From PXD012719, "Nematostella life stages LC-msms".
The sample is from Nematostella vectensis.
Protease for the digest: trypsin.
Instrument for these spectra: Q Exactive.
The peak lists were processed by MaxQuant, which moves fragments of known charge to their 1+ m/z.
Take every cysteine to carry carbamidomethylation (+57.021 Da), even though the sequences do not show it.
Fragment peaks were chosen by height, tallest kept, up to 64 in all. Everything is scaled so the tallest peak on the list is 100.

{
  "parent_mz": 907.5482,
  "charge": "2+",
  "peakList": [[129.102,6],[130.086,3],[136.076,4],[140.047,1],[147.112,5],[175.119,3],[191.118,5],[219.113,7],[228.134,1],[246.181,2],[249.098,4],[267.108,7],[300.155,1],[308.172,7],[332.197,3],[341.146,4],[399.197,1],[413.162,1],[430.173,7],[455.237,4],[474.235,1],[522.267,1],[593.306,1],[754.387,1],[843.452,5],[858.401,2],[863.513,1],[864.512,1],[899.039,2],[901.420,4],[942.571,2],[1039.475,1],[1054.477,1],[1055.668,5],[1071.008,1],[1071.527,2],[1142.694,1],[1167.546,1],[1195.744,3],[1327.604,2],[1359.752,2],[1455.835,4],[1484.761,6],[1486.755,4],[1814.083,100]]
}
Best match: SIYRVPLLLSQQGLVK
Estimated probability: 0.90
Modifications: none | Formula: C84H144N22O22 | Mass error: -0.4 ppm | Bonds covered: 7 of 15
Matched peaks:
129.102: y1-H2O
130.086: y1-NH3
136.076: imm. Y
147.112: y1
246.181: y2
899.039: precursor-NH3^2+
942.571: b8
1055.668: b9
1142.694: b10
1195.744: y11
1455.835: b13
1814.083: precursor